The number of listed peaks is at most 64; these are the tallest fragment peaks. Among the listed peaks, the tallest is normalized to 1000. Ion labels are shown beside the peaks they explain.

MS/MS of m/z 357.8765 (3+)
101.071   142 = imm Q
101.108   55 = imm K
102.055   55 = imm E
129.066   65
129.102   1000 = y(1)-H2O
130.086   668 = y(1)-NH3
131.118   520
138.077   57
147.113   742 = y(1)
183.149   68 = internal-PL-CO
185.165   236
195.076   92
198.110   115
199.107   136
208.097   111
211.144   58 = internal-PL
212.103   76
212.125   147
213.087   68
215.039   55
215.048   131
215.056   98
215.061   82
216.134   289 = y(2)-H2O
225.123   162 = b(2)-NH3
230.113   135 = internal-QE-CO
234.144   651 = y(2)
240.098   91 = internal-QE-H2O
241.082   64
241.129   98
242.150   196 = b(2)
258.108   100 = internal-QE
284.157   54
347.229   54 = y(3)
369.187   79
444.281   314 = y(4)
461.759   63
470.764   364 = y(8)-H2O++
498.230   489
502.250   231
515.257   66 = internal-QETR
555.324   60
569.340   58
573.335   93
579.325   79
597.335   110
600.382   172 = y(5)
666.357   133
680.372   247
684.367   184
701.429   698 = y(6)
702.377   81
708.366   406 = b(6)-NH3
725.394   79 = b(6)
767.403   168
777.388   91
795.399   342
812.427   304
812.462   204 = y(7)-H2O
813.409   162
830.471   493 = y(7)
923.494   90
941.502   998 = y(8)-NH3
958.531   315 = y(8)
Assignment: IQETRPLSK
Match probability: 0.99
Modified residues: none
Error: -0.7 ppm
Explained intensity: 62%
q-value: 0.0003
Stretches of unproven order: none

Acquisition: Source species: Synechocystis sp. PCC 6803. High-density culture, rhamnose induction 24 h, bead lysis, DDM solubilisation, anti-FLAG M2 co-IP, FLAG peptide elution; Lys-C/trypsin digestion, StageTip cleanup; EASY-nLC 1200 C18 36 min gradient, Q Exactive HF DDA top7 HCD. Recorded for this sample: strain: PCC 6803 wild type; material: cells; genotype: wild type carrying rhamnose-inducible FLAG-tagged protein plasmid; medium: CD medium, high-density cultivation; time: 24 h after rhamnose induction; extract: anti-FLAG co-immunoprecipitation eluate. Digestion of the proteins employed trypsin. Analysis was carried out on Q Exactive HF. Peaks come from MaxQuant's processed lists, in which most multiply charged fragments are given as 1+.